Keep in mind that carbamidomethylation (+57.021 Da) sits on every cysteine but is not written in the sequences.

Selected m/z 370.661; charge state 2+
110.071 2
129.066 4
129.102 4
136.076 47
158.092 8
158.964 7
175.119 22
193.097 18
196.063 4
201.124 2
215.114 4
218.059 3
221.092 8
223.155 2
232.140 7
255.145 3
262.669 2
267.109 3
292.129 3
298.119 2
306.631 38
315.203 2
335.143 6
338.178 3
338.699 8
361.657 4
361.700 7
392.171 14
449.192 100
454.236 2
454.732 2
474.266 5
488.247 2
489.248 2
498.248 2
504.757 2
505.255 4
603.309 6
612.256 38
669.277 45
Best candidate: AGYGCGR
Conf.: 99%
Chemical formula: C29H45N11O10S
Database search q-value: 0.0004
From protein: Metalloendopeptidase (MGAL_10B044737, A0A8B6DBF4)
Residues: 218-224
Observed mass: 739.307 Da
Peak identities: 175.119 y1, 232.140 y2, 392.171 y3, 449.192 y4, 612.256 y5, 306.631 y5²⁺, 669.277 y6, 335.143 y6²⁺, 129.066 b2, 292.129 b3, 158.092 y1-NH3, 215.114 y2-NH3, 298.119 y5-NH3²⁺, 361.657 prec-H2O²⁺, 193.097 int. GY-CO, 218.059 int. GC, 221.092 int. GY, 136.076 Y immonium

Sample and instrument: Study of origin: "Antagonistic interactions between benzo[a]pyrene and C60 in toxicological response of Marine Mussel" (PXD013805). Origin (species): Mytilus galloprovincialis. Digested with trypsin. What were the spectra measured on? LTQ Orbitrap Velos.